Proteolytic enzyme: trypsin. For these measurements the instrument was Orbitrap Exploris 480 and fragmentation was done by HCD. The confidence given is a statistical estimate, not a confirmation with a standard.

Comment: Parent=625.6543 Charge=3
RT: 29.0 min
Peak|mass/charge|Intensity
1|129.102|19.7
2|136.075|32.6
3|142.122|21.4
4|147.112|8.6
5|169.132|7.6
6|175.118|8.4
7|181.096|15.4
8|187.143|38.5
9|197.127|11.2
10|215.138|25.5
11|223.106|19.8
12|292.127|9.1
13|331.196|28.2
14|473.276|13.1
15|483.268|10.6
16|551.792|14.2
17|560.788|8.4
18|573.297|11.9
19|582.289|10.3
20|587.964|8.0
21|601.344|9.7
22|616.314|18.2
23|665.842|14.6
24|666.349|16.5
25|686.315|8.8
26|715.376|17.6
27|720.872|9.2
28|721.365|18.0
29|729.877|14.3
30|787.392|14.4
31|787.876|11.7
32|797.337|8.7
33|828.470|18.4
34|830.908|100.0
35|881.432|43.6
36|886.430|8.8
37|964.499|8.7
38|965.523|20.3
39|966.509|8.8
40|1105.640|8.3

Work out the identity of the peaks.
175.118,y1
187.143,a2
197.127,b2-H2O
215.138,b2
473.276,y4
483.268,y8++
551.792,y9++
601.344,y5
616.314,y10++
665.842,y11++
666.349,y11++ M+1
715.376,y6
720.872,y12-H2O++
721.365,y12-NH3++
729.877,y12++
787.392,y13++
828.470,y7
830.908,y14++
881.432,y15++
965.523,y8

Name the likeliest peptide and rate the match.
LTSDQVEHHLNQIANR
Certainty: high, 99%

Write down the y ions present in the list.
y1, y4, y5, y6, y7, y8, y9, y10, y11, y12, y13, y14 and y15.

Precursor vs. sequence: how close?
m/z (calc) = 625.6538; error = +0.9 ppm.